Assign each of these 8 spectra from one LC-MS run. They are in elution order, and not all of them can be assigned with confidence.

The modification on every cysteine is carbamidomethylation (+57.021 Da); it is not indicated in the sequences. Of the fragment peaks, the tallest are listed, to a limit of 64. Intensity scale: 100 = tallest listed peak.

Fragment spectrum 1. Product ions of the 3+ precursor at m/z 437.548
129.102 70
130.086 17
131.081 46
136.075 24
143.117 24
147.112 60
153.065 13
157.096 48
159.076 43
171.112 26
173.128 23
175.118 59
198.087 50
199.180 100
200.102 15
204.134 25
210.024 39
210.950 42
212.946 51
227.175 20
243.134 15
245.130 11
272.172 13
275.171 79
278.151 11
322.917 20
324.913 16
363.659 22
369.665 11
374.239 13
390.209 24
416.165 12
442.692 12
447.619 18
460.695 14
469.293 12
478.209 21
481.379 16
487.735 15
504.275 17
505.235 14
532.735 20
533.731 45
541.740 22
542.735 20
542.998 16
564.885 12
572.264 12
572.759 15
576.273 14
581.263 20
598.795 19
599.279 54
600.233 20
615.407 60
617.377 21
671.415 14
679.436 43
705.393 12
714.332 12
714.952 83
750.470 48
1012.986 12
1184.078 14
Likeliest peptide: IIEAQGVADSQR + an aluminium ion in place of three protons (+23.958 Da) (site open)
How sure: 90%
Ion assignments: 175.118 is y1 | 390.209 is y3 | 600.233 is y5 | 442.692 is y8 2+ | 478.209 is y9 2+ | 542.735 is y10 2+ | 599.279 is y11 2+ | 227.175 is b2 | 369.665 is y7-H2O 2+ | 533.731 is y10-H2O 2+ | 199.180 is a2

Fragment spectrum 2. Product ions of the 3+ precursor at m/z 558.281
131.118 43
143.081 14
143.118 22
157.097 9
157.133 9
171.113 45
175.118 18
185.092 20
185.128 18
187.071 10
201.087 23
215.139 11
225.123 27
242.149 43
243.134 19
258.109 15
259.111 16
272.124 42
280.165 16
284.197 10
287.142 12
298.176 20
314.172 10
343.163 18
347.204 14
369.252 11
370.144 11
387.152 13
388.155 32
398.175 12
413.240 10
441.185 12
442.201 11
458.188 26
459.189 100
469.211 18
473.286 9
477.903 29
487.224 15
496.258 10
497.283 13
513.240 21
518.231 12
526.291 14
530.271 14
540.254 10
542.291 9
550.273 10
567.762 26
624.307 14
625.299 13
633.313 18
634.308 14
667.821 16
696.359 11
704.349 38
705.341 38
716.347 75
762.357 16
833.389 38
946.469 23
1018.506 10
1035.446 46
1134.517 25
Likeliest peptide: LQPSIVGSEHYDTAR
How sure: 99%
Specificity: one end was not made by the enzyme
Ion assignments: 175.118 is y1 | 347.204 is y3 | 625.299 is y5 | 762.357 is y6 | 1035.446 is y9 | 518.231 is y9 2+ | 1134.517 is y10 | 567.762 is y10 2+ | 624.307 is y11 2+ | 667.821 is y12 2+ | 716.347 is y13 2+ | 477.903 is y13 3+ | 242.149 is b2 | 225.123 is b2-NH3 | 705.341 is b13-H2O 2+ | 280.165 is int(PSI-H2O) | 298.176 is int(PSI)

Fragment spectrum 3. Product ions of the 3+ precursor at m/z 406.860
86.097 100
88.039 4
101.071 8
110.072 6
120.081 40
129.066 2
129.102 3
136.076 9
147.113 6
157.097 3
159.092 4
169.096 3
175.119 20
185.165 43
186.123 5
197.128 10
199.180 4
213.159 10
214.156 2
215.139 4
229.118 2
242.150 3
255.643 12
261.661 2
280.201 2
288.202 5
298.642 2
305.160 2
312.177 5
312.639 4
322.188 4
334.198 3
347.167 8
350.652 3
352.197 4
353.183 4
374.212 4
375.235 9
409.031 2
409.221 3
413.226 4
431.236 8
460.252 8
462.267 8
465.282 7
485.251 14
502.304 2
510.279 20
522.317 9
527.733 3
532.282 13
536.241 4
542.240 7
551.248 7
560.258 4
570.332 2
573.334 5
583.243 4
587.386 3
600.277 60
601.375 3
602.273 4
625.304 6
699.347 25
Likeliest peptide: VGSQVFDSSLR with an aluminium ion in place of three protons (+23.958 Da) (unlocalised)
How sure: 45%
Other possibilities: something else (confidence 55%)
Ion assignments: 175.119 is y1 | 288.202 is y2 | 375.235 is y3 | 462.267 is y4 | 560.258 is y10 2+ | 157.097 is b2 | 583.243 is y5-H2O | 551.248 is y10-H2O 2+ | 129.102 is a2 | 86.097 is imm(L/I) | 101.071 is imm(Q) | 120.081 is imm(F)

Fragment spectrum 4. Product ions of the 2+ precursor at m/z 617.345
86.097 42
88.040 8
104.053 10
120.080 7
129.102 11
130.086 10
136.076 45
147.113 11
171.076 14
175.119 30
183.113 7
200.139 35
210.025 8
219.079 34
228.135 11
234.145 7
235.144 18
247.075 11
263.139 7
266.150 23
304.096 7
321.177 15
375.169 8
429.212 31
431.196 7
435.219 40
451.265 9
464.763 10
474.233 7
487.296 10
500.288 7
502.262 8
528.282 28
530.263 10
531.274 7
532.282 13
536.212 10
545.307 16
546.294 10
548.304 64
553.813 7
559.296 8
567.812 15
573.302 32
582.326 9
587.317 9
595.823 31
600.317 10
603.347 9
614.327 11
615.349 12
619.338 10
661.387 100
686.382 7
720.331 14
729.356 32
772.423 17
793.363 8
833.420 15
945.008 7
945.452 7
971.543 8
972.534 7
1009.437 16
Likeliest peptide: AKYVE[-18.0106]IINSSK
How sure: 90%
Ion assignments: 147.113 is y1 | 234.145 is y2 | 321.177 is y3 | 435.219 is y4 | 548.304 is y5 | 661.387 is y6 | 772.423 is y7 | 200.139 is b2 | 573.302 is b5 | 686.382 is b6 | 129.102 is y1-H2O | 130.086 is y1-NH3 | 531.274 is y5-NH3 | 183.113 is b2-NH3 | 545.307 is a5 | 228.135 is int(IN) | 235.144 is int(YV-CO) | 263.139 is int(YV) | 502.262 is int(KYVE[-18.0106]) | 86.097 is imm(L/I) | 136.076 is imm(Y)

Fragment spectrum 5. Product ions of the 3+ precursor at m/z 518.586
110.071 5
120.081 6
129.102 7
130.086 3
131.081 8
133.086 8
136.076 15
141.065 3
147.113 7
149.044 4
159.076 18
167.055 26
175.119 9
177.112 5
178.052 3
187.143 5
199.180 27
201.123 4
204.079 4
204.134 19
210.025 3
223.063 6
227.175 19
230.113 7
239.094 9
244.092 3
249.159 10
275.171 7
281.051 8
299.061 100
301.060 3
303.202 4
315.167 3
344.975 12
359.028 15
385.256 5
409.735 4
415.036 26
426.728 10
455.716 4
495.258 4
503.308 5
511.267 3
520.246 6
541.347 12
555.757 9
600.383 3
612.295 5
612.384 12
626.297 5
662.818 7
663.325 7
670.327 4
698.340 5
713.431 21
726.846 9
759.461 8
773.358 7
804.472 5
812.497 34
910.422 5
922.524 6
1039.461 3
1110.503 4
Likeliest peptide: TGATLAEHFMYQGK
How sure: 99%
Specificity: one end was not made by the enzyme
Ion assignments: 147.113 is y1 | 204.134 is y2 | 495.258 is y4 | 626.297 is y5 | 773.358 is y6 | 910.422 is y7 | 455.716 is y7 2+ | 1039.461 is y8 | 1110.503 is y9 | 555.757 is y9 2+ | 612.295 is y10 2+ | 662.818 is y11 2+ | 698.340 is y12 2+ | 726.846 is y13 2+ | 159.076 is b2 | 230.113 is b3 | 129.102 is y1-H2O | 130.086 is y1-NH3 | 315.167 is y3-NH3 | 141.065 is b2-H2O | 131.081 is a2 | 110.071 is imm(H) | 120.081 is imm(F) | 136.076 is imm(Y) | 663.325 is y11 2+ isotope

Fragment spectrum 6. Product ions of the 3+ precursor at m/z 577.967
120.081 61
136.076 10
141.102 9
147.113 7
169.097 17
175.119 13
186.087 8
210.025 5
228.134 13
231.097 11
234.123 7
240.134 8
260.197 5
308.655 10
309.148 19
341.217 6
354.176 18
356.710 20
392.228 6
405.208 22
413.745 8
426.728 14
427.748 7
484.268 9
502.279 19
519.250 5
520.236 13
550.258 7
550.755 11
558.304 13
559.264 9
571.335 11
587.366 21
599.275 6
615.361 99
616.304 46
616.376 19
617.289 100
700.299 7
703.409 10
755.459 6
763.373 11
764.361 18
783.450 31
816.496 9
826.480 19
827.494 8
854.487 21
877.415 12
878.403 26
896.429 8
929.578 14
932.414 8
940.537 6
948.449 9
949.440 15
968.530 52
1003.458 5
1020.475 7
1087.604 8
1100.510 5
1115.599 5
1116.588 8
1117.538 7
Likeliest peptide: RFPTLPAANFPN[+0.9840]TER
How sure: 98%
Ion assignments: 175.119 is y1 | 405.208 is y3 | 520.236 is y4 | 617.289 is y5 | 309.148 is y5 2+ | 764.361 is y6 | 878.403 is y7 | 949.440 is y8 | 1020.475 is y9 | 559.264 is y10 2+ | 502.279 is b4 | 615.361 is b5 | 356.710 is b6 2+ | 783.450 is b7 | 392.228 is b7 2+ | 854.487 is b8 | 427.748 is b8 2+ | 968.530 is b9 | 1115.599 is b10 | 558.304 is b10 2+ | 599.275 is y5-H2O | 932.414 is y8-NH3 | 1100.510 is y10-NH3 | 550.258 is y10-H2O 2+ | 550.755 is y10-NH3 2+ | 484.268 is b4-H2O | 587.366 is a5 | 755.459 is a7 | 940.537 is a9 | 1087.604 is a10 | 141.102 is int(PA-CO) | 169.097 is int(PA) | 186.087 is int(AN) | 231.097 is int(TE) | 240.134 is int(PAA) | 354.176 is int(PAAN) | 120.081 is imm(F)

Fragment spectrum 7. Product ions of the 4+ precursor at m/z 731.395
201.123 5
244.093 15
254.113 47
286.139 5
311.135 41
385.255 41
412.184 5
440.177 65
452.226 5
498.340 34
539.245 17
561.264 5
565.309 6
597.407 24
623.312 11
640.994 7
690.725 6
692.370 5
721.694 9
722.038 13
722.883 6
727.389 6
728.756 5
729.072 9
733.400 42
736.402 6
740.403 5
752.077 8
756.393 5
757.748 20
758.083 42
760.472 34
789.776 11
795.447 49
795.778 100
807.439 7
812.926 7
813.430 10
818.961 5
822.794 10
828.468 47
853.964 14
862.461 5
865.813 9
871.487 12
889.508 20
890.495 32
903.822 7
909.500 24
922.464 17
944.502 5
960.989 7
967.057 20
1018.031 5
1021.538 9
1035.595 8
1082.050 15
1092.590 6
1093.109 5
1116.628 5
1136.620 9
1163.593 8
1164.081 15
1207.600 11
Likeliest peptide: VN[-17.0265]GGEVLSNHIIARPHENLEYVLPIR
How sure: 65%
Other possibilities: something else (confidence 35%)
Ion assignments: 385.255 is y3 | 498.340 is y4 | 597.407 is y5 | 760.472 is y6 | 889.508 is y7 | 1116.628 is y9 | 740.403 is y12 2+ | 853.964 is y14 2+ | 967.057 is y16 2+ | 1035.595 is y17 2+ | 690.725 is y17 3+ | 1092.590 is y18 2+ | 757.748 is y19 3+ | 795.447 is y20 3+ | 828.468 is y21 3+ | 871.487 is y22 3+ | 890.495 is y23 3+ | 909.500 is y24 3+ | 254.113 is b3 | 311.135 is b4 | 440.177 is b5 | 539.245 is b6 | 960.989 is b18 2+ | 640.994 is b18 3+ | 1082.050 is b20 2+ | 721.694 is b20 3+ | 1163.593 is b21 2+ | 412.184 is a5 | 201.123 is int(LS) | 244.093 is int(EN) | 286.139 is int(GEV) | 452.226 is int(LSNH) | 758.083 is y19 3+ isotope | 795.778 is y20 3+ isotope

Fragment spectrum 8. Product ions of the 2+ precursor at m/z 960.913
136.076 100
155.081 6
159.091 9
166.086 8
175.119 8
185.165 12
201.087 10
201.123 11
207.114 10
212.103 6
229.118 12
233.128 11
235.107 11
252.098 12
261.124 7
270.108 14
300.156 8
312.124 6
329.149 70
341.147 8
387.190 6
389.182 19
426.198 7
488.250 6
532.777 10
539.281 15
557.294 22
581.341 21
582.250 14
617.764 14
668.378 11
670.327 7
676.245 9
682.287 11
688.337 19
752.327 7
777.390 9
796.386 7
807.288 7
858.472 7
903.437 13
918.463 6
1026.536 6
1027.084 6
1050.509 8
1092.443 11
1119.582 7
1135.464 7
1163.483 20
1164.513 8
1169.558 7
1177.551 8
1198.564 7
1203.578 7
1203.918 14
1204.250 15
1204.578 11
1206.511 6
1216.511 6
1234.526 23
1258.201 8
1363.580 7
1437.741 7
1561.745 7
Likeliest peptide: EVASGLMSSDDAAEASAYF
How sure: 99%
Specificity: one end was not made by the enzyme
Ion assignments: 166.086 is y1 | 329.149 is y2 | 229.118 is b2 | 300.156 is b3 | 387.190 is b4 | 557.294 is b6 | 688.337 is b7 | 1092.443 is b11 | 1163.483 is b12 | 1234.526 is b13 | 1363.580 is b14 | 426.198 is b5-H2O | 539.281 is b6-H2O | 670.327 is b7-H2O | 1216.511 is b13-H2O | 201.123 is a2 | 201.087 is int(AE) | 207.114 is int(AY-CO) | 235.107 is int(AY) | 389.182 is int(SGLM) | 136.076 is imm(Y)

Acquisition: Origin (species): Synechocystis sp. PCC 6803 substr. GT-S. The sample: treatment: BS3 chemical cross-linking. Proteolytic enzyme: trypsin. Mass spectrometer: Q Exactive HF.